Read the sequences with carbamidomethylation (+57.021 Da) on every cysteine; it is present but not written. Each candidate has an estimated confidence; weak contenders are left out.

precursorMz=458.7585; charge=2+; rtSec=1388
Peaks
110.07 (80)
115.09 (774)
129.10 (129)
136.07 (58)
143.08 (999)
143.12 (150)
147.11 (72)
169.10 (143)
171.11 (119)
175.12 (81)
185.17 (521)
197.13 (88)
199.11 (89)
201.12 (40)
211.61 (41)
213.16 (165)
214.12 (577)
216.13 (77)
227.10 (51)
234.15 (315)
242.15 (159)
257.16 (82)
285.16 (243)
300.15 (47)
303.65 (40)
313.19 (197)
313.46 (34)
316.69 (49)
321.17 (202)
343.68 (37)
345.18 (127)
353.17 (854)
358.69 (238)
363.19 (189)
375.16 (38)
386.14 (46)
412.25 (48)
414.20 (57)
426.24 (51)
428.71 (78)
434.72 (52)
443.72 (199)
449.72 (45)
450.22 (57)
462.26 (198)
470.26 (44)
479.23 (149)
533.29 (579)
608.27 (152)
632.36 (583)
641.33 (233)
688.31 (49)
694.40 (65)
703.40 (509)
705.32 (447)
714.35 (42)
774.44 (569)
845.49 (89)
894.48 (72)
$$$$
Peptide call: AAAAVAVESK
Confidence: 99%
Lower-ranked matches: none found
Mods: none | Molecular formula: C39H69N11O14 | Mass error: -0.1 ppm | Bonds covered: 8 of 9 | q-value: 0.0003 | Protein: NADH-ubiquinone oxidoreductase 75 kDa subunit, mitochondrial (RvY_14925-1, A0A1D1VT02) | Location: 38-47 | Species: Ramazzottius varieornatus | Observed mass: 915.502 Da | Stretches of unproven order: none
Ion assignments: 115.09: a2+; 129.10: y1-H2O+; 143.08: b2+; 143.12: internal AV-CO; 147.11: y1+; 171.11: internal AV; 214.12: b3+; 216.13: y2-H2O+; 234.15: y2+; 242.15: internal AAV; 257.16: a4+; 285.16: b4+; 300.15: internal AVE; 313.19: internal AAAV; 316.69: y6++; 345.18: y3-H2O+; 363.19: y3+; 462.26: y4+; 533.29: y5+; 632.36: y6+; 703.40: y7+; 774.44: y8+

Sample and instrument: The study covers Ramazzottius varieornatus and Hypsibius exemplaris. Recorded for this sample: material: storage cells; treatment: starved 48 h. The protein sample was treated with trypsin for digestion. Tandem mass spectra were obtained on Orbitrap Exploris 480 by means of HCD fragmentation.